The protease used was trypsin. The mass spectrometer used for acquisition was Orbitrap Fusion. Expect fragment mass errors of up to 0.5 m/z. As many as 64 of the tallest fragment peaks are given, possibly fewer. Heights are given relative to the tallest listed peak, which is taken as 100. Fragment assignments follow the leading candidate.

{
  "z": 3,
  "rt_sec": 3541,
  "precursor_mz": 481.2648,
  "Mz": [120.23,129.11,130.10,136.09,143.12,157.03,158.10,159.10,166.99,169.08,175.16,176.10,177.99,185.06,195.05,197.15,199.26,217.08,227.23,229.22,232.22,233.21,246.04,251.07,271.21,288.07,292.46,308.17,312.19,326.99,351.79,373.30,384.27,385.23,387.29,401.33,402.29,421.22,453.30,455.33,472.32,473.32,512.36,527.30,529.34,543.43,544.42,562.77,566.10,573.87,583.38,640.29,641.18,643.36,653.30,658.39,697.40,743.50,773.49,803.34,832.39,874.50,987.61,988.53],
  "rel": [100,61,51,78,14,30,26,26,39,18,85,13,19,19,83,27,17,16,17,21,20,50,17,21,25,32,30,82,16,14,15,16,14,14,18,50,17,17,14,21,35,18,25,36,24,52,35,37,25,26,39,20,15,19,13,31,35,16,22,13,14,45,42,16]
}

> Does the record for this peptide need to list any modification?
No, none to report.

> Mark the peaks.
y1 = 175.16; y3 = 401.33; y4 = 529.34; y5 = 658.39; y6 = 773.49; y6(2+) = 387.29; y7 = 874.50; y8 = 987.61; y9(2+) = 562.77; b4 = 455.33; y2-NH3 = 271.21; a2 = 233.21; y4-NH3 or b9-H2O(2+) = 512.36; Imm-F = 120.23; y3 13C = 402.29; y8 13C = 988.53

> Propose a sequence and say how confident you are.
{"FLGHLTDEQLLR": 0.99}

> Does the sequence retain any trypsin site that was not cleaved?
No missed sites.

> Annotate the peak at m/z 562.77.
m/z 562.77 is labelled y9(2+), which refers to the last 9 residues (HLTDEQLLR), charge 2+.